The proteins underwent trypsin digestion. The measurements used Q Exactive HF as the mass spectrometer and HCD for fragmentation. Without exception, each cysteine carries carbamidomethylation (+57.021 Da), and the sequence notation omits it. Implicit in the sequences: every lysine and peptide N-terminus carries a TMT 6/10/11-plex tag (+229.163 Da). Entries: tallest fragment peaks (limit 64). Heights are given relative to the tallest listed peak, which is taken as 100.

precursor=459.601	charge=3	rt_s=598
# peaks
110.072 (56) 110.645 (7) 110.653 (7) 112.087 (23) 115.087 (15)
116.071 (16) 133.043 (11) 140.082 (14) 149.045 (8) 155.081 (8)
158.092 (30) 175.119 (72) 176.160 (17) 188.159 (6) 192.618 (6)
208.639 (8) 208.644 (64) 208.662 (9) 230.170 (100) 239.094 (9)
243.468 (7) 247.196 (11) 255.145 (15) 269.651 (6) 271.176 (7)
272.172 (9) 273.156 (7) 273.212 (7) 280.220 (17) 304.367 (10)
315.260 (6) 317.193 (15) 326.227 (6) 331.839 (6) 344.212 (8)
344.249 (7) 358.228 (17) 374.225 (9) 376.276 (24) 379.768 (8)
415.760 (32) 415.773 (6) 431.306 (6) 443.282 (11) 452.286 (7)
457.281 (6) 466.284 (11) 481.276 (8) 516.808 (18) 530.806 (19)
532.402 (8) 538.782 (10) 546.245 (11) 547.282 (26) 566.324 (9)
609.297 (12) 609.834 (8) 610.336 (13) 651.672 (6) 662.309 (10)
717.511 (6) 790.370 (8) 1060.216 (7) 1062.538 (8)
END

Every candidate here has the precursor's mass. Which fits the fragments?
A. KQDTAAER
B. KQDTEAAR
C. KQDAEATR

B (KQDTEAAR). How many b and y ions match? 6 for A, 9 for B and 5 for C.

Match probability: 99%
Peak assignments: y1 = 175.119; y3 = 317.193; y5 = 547.282; y6 = 662.309; y7 = 790.370; b3++ = 415.760; b4++ = 466.284; b5++ = 530.806; b6++ = 566.324; y1-NH3 = 158.092; b4-H2O++ = 457.281; immonium R-NH3 = 112.087; tag ion = 230.170